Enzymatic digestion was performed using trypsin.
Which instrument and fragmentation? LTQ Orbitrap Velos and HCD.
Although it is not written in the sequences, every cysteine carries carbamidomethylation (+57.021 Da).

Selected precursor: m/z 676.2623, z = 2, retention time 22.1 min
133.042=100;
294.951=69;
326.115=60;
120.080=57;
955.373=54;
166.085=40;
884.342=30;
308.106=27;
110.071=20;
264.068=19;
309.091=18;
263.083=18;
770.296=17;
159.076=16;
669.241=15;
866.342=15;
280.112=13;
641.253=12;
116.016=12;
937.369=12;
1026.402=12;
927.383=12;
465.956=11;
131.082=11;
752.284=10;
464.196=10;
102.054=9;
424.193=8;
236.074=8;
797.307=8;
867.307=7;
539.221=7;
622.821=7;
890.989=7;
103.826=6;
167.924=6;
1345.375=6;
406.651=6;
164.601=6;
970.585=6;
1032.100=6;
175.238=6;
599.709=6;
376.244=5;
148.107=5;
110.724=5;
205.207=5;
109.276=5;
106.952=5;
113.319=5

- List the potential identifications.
  ASEEDHTNAACF, 0.99

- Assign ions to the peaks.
  immonium E 102.054, immonium H 110.071, immonium F 120.080, a2 131.082, immonium C(cam) 133.042, b2 159.076, y1 166.085, y2-H2O 308.106, y2 326.115, HTNA internal 424.193, a6 641.253, b6 669.241, b7-H2O 752.284, b7 770.296, b8-H2O 866.342, b8-NH3 867.307, b8 884.342, a9 927.383, b9-H2O 937.369, b9 955.373, b10 1026.402

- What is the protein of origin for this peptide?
  Caspase-7 (CASP7, P55210), residues 126 to 137.